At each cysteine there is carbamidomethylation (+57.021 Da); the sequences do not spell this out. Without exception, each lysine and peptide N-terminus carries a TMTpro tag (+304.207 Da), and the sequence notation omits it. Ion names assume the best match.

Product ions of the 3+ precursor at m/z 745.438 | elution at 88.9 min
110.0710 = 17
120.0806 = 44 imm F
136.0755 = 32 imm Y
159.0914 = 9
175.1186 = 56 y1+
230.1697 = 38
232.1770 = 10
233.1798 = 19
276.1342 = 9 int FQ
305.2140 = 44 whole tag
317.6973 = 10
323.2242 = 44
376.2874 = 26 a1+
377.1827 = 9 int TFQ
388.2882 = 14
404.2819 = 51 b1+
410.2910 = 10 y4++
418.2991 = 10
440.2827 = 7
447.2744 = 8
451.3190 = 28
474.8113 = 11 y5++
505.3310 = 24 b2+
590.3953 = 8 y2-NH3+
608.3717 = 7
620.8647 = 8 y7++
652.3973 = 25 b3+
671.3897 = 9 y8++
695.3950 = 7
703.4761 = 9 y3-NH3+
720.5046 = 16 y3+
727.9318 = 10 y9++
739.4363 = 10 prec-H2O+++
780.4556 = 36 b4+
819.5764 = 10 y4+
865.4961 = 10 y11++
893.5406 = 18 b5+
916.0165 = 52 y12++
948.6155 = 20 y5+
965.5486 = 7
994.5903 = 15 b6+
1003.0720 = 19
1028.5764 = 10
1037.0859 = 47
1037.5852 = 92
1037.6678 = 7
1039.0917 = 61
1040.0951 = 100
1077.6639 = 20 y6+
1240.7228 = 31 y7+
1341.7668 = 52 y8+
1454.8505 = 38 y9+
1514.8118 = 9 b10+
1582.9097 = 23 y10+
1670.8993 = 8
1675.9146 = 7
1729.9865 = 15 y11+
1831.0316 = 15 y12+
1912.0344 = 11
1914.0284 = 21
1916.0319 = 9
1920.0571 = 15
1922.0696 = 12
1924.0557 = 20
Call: VTFQLTYEEVLKR (confident)
Monoisotopic mass: 2233.2967 Da
Protein: Inter-alpha-trypsin inhibitor heavy chain H1 (ITIH1, P19827)
Position in protein: 158-170
Taxon: Homo sapiens

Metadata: Sampled organism(s): Homo sapiens. Digestion protease: trypsin. Instrument and fragmentation method: Orbitrap Exploris 480, HCD.